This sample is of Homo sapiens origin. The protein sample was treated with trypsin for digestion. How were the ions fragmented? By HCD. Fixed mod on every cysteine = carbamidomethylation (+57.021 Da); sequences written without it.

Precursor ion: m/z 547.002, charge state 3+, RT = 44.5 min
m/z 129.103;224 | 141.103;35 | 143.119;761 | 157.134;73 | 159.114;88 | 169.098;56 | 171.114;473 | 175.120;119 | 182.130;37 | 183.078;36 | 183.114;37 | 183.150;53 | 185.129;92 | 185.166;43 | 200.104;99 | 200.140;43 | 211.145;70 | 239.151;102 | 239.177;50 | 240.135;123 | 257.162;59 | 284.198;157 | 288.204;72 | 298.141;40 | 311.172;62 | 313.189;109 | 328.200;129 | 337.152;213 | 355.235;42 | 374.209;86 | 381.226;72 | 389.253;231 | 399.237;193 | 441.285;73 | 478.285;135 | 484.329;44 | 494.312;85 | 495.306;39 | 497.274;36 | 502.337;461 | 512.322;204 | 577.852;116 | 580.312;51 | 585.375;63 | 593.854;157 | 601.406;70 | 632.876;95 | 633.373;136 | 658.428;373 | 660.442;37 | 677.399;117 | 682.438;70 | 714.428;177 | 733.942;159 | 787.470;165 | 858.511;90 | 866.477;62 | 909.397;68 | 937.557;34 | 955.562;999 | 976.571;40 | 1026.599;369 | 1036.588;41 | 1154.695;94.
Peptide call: [+43.0058]-KKGKKAPAEGVLTLR
Confidence: strong
Could also be: none found
Formula: C72H131N23O20
Monoisotopic mass: 1637.9941 Da
Intensity explained: 42%
Bond coverage: 11 of 14
From protein: Epidermal growth factor receptor kinase substrate 8-like protein 2 (EPS8L2, Q9H6S3)
Protein positions: 291-305
Peak assignments: 955.562 is y9, 502.337 is y4, 658.428 is y6, 1026.599 is y10, 389.253 is y3, 787.470 is y7, 478.285 is y9++, 240.135 is int(APA), 175.120 is y1, 577.852 is y11++, 1154.695 is y11, 858.511 is y8, 288.204 is y2, 601.406 is y5, 169.098 is int(AP), 484.329 is y4-H2O, 200.140 is int(KA), 298.141 is int(PAE), 141.103 is int(AP-CO), 937.557 is y9-H2O